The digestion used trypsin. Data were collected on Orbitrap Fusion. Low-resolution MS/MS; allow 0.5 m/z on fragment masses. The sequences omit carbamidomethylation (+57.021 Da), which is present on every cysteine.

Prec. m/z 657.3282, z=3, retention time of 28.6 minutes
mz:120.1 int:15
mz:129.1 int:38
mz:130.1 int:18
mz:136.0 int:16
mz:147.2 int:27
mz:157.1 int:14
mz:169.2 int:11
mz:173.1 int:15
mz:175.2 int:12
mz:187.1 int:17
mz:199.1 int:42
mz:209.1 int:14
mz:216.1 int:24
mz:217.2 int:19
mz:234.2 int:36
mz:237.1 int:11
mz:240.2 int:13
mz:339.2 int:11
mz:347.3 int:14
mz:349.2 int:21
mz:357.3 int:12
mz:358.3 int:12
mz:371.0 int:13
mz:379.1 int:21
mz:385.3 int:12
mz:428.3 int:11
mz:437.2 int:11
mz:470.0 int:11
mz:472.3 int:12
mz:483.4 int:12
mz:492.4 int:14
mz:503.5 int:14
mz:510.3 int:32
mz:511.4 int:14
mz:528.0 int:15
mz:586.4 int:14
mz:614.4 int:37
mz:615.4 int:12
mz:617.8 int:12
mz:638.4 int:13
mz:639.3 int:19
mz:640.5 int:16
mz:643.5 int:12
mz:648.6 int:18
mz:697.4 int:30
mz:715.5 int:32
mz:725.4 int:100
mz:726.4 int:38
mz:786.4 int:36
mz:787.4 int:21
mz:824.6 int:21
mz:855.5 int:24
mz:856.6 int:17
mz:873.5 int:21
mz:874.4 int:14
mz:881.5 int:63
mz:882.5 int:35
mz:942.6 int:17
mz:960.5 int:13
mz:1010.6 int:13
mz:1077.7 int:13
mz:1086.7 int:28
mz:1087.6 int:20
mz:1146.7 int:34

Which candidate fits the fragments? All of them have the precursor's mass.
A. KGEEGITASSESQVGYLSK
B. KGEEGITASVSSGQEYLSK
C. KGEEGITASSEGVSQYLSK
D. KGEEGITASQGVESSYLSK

The answer is KGEEGITASSEGVSQYLSK, option C. b and y ions matched to peaks: 13 for A, 13 for B, 17 for C and 11 for D.

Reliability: 99%
Interpreted peaks: 147.2 y1, 234.2 y2, 347.3 y3, 510.3 y4, 638.4 y5, 725.4 y6, 824.6 y7, 881.5 y8, 1010.6 y9, 614.4 b6, 715.5 b7, 358.3 b7^2, 786.4 b8, 873.5 b9, 437.2 b9^2, 960.5 b10, 1146.7 b12, 129.1 y1-H2O, 492.4 y4-H2O, 169.2 b2-NH3, 483.4 b5-H2O, 697.4 b7-H2O, 855.5 b9-H2O, 428.3 b9-H2O^2, 586.4 a6, 136.0 Y immonium, 511.4 y4 M+1, 615.4 b6 M+1, 726.4 y6 M+1, 787.4 b8 M+1, 856.6 b9-H2O M+1, 874.4 b9 M+1, 882.5 y8 M+1